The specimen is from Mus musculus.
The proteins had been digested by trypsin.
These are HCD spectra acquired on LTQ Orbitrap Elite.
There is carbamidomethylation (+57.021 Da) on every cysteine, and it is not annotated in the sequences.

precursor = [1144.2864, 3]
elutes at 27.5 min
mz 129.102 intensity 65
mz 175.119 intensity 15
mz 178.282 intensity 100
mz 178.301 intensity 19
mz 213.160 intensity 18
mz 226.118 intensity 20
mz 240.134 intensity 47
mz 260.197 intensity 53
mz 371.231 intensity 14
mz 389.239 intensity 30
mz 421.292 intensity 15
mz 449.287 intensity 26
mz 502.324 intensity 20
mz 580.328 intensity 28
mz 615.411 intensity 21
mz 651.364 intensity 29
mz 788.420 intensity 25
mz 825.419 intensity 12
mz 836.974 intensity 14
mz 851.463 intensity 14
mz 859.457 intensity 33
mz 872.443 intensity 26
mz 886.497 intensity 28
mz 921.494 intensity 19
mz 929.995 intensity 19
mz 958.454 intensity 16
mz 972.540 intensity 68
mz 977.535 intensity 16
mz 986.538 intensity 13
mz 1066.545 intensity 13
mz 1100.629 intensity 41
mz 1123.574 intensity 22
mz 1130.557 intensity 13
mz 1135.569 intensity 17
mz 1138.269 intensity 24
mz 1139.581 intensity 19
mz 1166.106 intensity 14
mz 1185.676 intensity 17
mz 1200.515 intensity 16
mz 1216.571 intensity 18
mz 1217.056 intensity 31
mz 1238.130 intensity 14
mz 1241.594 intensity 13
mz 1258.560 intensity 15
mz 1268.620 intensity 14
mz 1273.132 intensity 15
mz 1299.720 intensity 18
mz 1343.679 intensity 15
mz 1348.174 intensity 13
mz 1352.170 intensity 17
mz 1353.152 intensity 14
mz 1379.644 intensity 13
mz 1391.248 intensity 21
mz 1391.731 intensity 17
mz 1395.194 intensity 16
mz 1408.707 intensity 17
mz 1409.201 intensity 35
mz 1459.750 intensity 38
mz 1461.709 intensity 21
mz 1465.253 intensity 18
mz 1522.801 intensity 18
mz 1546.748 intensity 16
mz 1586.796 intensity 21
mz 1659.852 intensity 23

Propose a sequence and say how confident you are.
IVVHMAHALKPGEFGLASICNGGGGASALLIEKL [0.99]

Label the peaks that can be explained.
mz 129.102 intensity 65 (?)
mz 175.119 intensity 15 (?)
mz 178.282 intensity 100 (?)
mz 178.301 intensity 19 (?)
mz 213.160 intensity 18 (b2)
mz 226.118 intensity 20 (?)
mz 240.134 intensity 47 (?)
mz 260.197 intensity 53 (y2)
mz 371.231 intensity 14 (y3-18)
mz 389.239 intensity 30 (y3)
mz 421.292 intensity 15 (a4)
mz 449.287 intensity 26 (b4)
mz 502.324 intensity 20 (y4)
mz 580.328 intensity 28 (b5)
mz 615.411 intensity 21 (y5)
mz 651.364 intensity 29 (b6)
mz 788.420 intensity 25 (b7)
mz 825.419 intensity 12 (?)
mz 836.974 intensity 14 (?)
mz 851.463 intensity 14 (?)
mz 859.457 intensity 33 (b8)
mz 872.443 intensity 26 (?)
mz 886.497 intensity 28 (b17^2+)
mz 921.494 intensity 19 (b18-17^2+)
mz 929.995 intensity 19 (b18^2+)
mz 958.454 intensity 16 (?)
mz 972.540 intensity 68 (b9)
mz 977.535 intensity 16 (b19-18^2+)
mz 986.538 intensity 13 (b19^2+)
mz 1066.545 intensity 13 (b20^2+)
mz 1100.629 intensity 41 (b10)
mz 1123.574 intensity 22 (b21^2+)
mz 1130.557 intensity 13 (?)
mz 1135.569 intensity 17 (?)
mz 1138.269 intensity 24 (p-18^3+)
mz 1139.581 intensity 19 (?)
mz 1166.106 intensity 14 (y24^2+)
mz 1185.676 intensity 17 (y13)
mz 1200.515 intensity 16 (?)
mz 1216.571 intensity 18 (?)
mz 1217.056 intensity 31 (?)
mz 1238.130 intensity 14 (?)
mz 1241.594 intensity 13 (?)
mz 1258.560 intensity 15 (?)
mz 1268.620 intensity 14 (?)
mz 1273.132 intensity 15 (b26^2+)
mz 1299.720 intensity 18 (y14)
mz 1343.679 intensity 15 (b28-17^2+)
mz 1348.174 intensity 13 (?)
mz 1352.170 intensity 17 (b28^2+)
mz 1353.152 intensity 14 (?)
mz 1379.644 intensity 13 (?)
mz 1391.248 intensity 21 (?)
mz 1391.731 intensity 17 (?)
mz 1395.194 intensity 16 (?)
mz 1408.707 intensity 17 (b29^2+)
mz 1409.201 intensity 35 (b29^2+ isotope)
mz 1459.750 intensity 38 (y15)
mz 1461.709 intensity 21 (?)
mz 1465.253 intensity 18 (b30^2+)
mz 1522.801 intensity 18 (?)
mz 1546.748 intensity 16 (?)
mz 1586.796 intensity 21 (?)
mz 1659.852 intensity 23 (y17)

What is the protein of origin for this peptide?
Acetyl-CoA acetyltransferase, mitochondrial (Acat1, Q8QZT1), residues 391 to 424.

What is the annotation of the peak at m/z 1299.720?
Ion y14 is the peak at m/z 1299.720: the last 14 residues (NGGGGASALLIEKL), charge 1+.

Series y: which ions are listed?
y2, y3, y4, y5, y13, y14, y15, y17 and y24.

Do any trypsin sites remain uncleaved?
1 found, after K33.